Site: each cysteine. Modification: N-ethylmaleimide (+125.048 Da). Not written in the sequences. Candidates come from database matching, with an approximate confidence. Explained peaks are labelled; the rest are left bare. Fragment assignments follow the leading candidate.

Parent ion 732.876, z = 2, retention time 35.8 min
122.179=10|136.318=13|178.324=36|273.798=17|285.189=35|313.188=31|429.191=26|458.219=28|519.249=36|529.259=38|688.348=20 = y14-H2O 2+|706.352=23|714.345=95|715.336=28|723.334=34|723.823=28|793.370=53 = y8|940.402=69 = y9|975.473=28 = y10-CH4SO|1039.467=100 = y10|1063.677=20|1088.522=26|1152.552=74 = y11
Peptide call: AGAILVM(ox)STSGNTAR
P(correct): 90%
Could also be: none
Modified residues: oxidation on M7
Formula: C59H105N19O22S
Theoretical neutral mass: 1463.7402 Da
Matched intensity: 40%
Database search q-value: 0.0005
Residues whose order the peaks leave open: A1-I4, S8-R15

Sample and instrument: The study covers Yarrowia lipolytica and Rhodotorula toruloides. Peptides were generated by digestion with trypsin. Peptides were fragmented with HCD.